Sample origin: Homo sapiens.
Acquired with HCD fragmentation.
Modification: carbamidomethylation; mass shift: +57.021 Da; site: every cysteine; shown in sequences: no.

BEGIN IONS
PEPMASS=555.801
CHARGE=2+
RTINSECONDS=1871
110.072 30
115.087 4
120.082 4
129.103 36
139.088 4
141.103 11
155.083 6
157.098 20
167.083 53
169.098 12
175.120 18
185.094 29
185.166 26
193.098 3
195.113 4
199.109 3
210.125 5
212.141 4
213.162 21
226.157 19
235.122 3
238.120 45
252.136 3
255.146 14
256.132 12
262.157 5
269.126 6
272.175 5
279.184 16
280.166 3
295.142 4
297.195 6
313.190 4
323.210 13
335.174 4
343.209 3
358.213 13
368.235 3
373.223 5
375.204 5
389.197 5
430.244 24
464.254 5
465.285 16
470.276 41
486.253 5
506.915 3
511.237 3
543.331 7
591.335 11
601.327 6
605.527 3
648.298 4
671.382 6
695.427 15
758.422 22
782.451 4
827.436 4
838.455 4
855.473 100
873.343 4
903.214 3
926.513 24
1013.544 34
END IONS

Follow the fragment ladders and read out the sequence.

Neutral precursor mass: 1109.587 Da, from m/z 555.801 at charge 2+.

The y ladder begins at 19.018 (water plus a proton) and is read from the C-terminus:
y1 175.120: +156.102 = R
y2 272.175: +97.055 = P
y3 343.209: +71.034 = A
y4 430.244: +87.035 = S
y5 543.331: +113.087 = L/I
y6 671.382: +128.051 = Q
y7 758.422: +87.040 = S
y8 855.473: +97.051 = P
y9 926.513: +71.040 = A
y10 1013.544: +87.031 = S
End of the y ladder to MH+: 97.05 = P

b series, N-terminal residue first, counted from a proton (1.007):
b2 185.094: +184.087 = possibly P + S (order not shown)
b3 256.132: +71.038 = A

So the match is PSAPSQLSAPR, and its mass works out to 1109.583 Da. Note that the steps do not separate L from I.

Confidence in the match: 99%
Fragment matches: 175.120: y(1) +R | 272.175: y(2) +P | 343.209: y(3) +A | 430.244: y(4) +S | 543.331: y(5) +L | 671.382: y(6) +Q | 758.422: y(7) +S | 855.473: y(8) +P | 926.513: y(9) +A | 1013.544: y(10) +S | 185.094: b(2) +PS | 256.132: b(3) +A | 255.146: y(2)-17 | 838.455: y(8)-17 | 167.083: b(2)-18 | 238.120: b(3)-18 | 335.174: b(4)-18 | 157.098: a(2) | 141.103: int. AP-28 | 169.098: int. AP
Probable second peptide in the scan: PPPGHPGGQSSSGTSQHPPSLSPKPPTR, charge 5, m/z 555.28; its peaks: 195.113: b(2) | 373.223: y(3) | 470.276: y(4) | 486.253: b(5) | 695.427: y(6)